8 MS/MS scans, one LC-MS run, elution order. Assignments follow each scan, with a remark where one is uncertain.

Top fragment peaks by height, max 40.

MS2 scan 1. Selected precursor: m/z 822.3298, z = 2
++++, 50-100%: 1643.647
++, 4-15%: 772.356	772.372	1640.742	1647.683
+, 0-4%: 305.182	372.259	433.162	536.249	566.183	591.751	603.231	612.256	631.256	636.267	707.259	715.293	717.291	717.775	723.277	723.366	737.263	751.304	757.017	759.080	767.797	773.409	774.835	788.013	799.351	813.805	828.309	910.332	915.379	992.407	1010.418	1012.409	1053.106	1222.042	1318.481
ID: TVY[+79.9663]HAEEVQC[+57.0215]DGR (confidence 55%)
Observed mass: 1642.645 Da
What each peak is:
ion	m/z
p	1643.647
p-NH3++	813.805
y8	992.407
y6-NH3	717.291
b7	910.332
y10-H2O++	591.751

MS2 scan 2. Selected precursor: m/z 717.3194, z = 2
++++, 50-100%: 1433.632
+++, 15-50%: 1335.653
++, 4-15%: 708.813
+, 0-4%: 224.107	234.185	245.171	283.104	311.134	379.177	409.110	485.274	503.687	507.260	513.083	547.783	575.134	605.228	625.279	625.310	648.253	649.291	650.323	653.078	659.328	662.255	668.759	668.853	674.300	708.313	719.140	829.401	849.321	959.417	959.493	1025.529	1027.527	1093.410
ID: SPGS[+79.9663]PVGEGTGSPPK (confidence 75%) or S[+79.9663]PGSPVGEGTGSPPK (confidence 10%)
The fragments leave the site open.
Observed mass: 1432.624 Da
What each peak is for the first candidate:
ion	m/z
p	1433.632
p-NH3++	708.813
y9	829.401
y11	1025.529
b6	605.228
b12	1093.410
p-H2O++	708.313
y13++	625.279
b7	662.255
b4	409.110
b3-H2O	224.107
b6-H3PO4	507.260
y5	485.274
b4-H3PO4	311.134
y12-H3PO4++	547.783

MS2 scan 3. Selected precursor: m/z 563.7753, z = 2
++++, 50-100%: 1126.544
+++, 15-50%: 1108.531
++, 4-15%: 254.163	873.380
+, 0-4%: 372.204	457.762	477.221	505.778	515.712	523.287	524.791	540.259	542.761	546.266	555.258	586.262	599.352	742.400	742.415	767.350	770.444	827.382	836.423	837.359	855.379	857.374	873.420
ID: RPSTY[+79.9663]GIPR (confidence 80%)
Observed mass: 1125.536 Da
What each peak is:
ion	m/z
p	1126.544
y7	873.380
b2	254.163
b7	855.379
a7	827.382
p-NH3++	555.258
b7-H2O	837.359

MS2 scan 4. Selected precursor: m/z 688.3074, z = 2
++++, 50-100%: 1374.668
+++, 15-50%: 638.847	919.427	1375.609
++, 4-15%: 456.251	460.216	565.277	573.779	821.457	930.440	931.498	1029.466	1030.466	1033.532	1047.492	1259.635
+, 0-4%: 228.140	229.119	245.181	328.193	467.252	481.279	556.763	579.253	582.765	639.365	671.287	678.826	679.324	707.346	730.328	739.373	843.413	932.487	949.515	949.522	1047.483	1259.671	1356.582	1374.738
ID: DMAQSIYRPS[+79.9663]K (confidence 70%) or DMAQSIY[+79.9663]RPSK (confidence 20%)
The fragments leave the site open.
Observed mass: 1374.600 Da
What each peak is for the first candidate:
ion	m/z
p	1375.609
y7	930.440
y9++	565.277
y6	843.413
y9-NH3++	556.763
y5	730.328

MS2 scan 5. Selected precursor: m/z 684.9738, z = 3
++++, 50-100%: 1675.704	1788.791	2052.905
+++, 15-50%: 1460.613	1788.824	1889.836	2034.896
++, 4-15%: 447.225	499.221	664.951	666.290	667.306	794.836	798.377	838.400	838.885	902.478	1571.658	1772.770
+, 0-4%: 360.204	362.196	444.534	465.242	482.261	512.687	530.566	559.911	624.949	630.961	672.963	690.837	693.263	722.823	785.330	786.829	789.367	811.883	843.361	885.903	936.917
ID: YTISQEAY[+79.9663]DQRQDTVR (confidence 85%)
Modifications: phosphorylation on Y8
Precursor error: +2.2 ppm
Observed mass: 2051.900 Da
Order not fixed by the main ion series: A7-D9, Q10-R16
What each peak is:
ion	m/z
y13	1675.704
p	2052.905
y14	1788.791
y15	1889.836
y11	1460.613
y12-NH3	1571.658
y7	902.478
y12++	794.836
y10++	666.290
b4-H2O	447.225
y15-NH3++	936.917

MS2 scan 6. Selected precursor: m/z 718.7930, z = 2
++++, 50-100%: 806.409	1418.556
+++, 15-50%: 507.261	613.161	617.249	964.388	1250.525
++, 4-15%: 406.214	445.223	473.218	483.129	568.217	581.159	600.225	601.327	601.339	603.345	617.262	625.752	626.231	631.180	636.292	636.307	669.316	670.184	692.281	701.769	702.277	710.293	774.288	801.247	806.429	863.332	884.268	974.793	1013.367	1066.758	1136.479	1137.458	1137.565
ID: GENSY[+79.9663]GLETVC[+57.0215]K (confidence 98%)
Modifications: phosphorylation on Y5 and carbamidomethylation on C11
Precursor error: +1.7 ppm
Observed mass: 1435.571 Da
Order not fixed by the main ion series: G1-E2, S4-Y5, G6-L7, V10-K12
What each peak is:
ion	m/z
y7	806.409
y10	1250.525
b5-H2O	613.161
y10-NH3++	617.249
y4	507.261
y9	1136.479
b6-H2O	670.184
p-NH3++	710.293
b5	631.180
y3	406.214
b9-H2O	1013.367
y5	636.307

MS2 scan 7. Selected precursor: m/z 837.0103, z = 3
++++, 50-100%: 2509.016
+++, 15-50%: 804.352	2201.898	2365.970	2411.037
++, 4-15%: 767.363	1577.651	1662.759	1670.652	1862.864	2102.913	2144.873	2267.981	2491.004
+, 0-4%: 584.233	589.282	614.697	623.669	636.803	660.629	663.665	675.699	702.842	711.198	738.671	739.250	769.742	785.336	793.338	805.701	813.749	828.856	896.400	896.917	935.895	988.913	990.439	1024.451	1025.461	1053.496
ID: GSY[+79.9663]GSDAEEEEYRQQLSEHSK (confidence 45%) or GSYGS[+79.9663]DAEEEEYRQQLSEHSK (confidence 25%) or GS[+79.9663]YGSDAEEEEYRQQLSEHSK (confidence 20%)
The fragments leave the site open.
Observed mass: 2508.009 Da
What each peak is for the first candidate:
ion	m/z
p-H3PO4+++	804.352
y13	1662.759
y12++	767.363
y14++	896.400
y11++	702.842

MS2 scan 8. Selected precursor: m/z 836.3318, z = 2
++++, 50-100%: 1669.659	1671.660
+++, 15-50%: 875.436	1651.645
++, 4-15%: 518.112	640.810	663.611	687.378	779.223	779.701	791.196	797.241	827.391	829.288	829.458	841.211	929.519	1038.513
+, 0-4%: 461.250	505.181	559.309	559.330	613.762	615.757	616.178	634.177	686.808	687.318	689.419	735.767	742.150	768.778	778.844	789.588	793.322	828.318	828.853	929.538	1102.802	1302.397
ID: SEY[+79.9663]SSYPDINFNR (confidence 25%) or SEYS[+79.9663]SYPDINFNR (confidence 15%) or SEYSS[+79.9663]YPDINFNR (confidence 10%) or S[+79.9663]EYSSYPDINFNR (confidence 10%)
The fragments leave the site open.
Observed mass: 1670.649 Da
What each peak is for the first candidate:
ion	m/z
p	1671.660
y7	875.436
b6	797.241
b6-H2O	779.223
y8	1038.513
b5	634.177

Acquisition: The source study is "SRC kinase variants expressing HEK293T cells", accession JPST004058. Sample organism: Homo sapiens. Sample conditions: strain: HEK293T; material: cell lysate; extract: TiO2 phosphopeptide enrichment. The protease here was trypsin.